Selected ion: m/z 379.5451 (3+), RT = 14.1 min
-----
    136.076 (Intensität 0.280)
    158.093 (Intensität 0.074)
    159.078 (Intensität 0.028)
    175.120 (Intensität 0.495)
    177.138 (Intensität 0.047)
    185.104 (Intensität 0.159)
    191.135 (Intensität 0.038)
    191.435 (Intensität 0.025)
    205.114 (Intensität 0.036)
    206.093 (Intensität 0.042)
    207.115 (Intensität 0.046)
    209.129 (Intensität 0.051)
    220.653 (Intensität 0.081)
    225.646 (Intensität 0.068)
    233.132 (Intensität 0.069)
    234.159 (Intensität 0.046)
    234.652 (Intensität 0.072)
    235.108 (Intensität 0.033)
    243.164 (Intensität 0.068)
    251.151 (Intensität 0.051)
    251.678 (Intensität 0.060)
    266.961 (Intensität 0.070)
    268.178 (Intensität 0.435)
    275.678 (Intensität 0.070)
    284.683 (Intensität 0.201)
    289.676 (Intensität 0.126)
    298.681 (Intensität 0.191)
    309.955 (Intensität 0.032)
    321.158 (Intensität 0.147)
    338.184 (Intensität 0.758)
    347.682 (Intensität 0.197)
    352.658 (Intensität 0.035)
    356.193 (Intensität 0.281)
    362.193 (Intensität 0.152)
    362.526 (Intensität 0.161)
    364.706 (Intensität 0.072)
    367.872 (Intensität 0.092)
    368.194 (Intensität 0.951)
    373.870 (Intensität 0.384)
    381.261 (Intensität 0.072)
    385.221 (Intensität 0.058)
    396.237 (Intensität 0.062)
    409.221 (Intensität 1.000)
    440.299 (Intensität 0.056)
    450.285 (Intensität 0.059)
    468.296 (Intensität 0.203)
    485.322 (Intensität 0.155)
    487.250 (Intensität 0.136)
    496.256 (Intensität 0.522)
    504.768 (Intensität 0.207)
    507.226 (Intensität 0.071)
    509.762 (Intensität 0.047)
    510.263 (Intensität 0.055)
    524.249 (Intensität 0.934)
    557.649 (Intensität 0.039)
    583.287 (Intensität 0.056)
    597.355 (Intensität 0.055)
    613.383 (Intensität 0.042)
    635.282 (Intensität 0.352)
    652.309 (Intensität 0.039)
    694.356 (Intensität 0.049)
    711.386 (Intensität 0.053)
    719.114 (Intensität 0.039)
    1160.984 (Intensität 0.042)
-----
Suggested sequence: KRLSQDAYR, very high
PTMs: none
Molecular formula: C48H81N17O15
Monoisotopic mass: 1135.6098 Da
Share of listed intensity explained: 67%
Explained peaks: imm Y at 136.08, y1-NH3 at 158.09, y1 at 175.12, b3-NH3²⁺ at 191.14, y3²⁺ at 205.11, int(AY-CO) at 207.12, b4-H2O²⁺ at 234.16, b4-NH3²⁺ at 234.65, int(AY) at 235.11, b4²⁺ at 243.16, b2-NH3 at 268.18, b5-NH3²⁺ at 298.68, y2-NH3 at 321.16, y2 at 338.18, b6-NH3²⁺ at 356.19, b6²⁺ at 364.71, parent-NH3³⁺ at 373.87, b3-NH3 at 381.26, y3 at 409.22, b4-NH3 at 468.30, b4 at 485.32, y8-NH3²⁺ at 496.26, y8²⁺ at 504.77, y4-NH3 at 507.23, y4 at 524.25, b5 at 613.38, y5-NH3 at 635.28, y5 at 652.31, b6-NH3 at 711.39

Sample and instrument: Species: Homo sapiens. The proteins underwent trypsin digestion. Fragmentation was done with HCD.